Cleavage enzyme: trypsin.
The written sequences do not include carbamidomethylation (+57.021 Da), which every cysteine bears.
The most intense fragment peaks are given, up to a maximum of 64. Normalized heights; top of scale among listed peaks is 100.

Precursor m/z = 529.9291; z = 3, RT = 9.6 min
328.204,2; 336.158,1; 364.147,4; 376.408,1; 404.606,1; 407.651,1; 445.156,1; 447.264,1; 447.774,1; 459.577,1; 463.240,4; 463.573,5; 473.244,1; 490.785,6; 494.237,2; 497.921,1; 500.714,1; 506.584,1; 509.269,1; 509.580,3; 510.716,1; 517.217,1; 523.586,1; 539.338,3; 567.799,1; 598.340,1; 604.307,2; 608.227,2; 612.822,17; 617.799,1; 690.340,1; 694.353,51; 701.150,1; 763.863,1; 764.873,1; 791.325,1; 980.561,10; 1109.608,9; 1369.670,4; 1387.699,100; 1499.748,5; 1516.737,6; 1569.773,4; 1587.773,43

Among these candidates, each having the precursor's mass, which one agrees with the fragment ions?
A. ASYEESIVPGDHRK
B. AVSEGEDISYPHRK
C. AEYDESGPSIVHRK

Option C, AEYDESGPSIVHRK. Ion types: b and y; matched: 1 for A, 1 for B and 11 for C.

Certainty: 99%
Fragment ions: 539.338 -> y4, 447.264 -> y8++, 980.561 -> y9, 490.785 -> y9++, 1109.608 -> y10, 612.822 -> y11++, 1387.699 -> y12, 694.353 -> y12++, 463.240 -> y12+++, 1516.737 -> y13, 364.147 -> b3, 608.227 -> b5, 604.307 -> y11-NH3++, 1369.670 -> y12-H2O, 336.158 -> a3, 1587.773 -> parent, 463.573 -> y12+++ isotope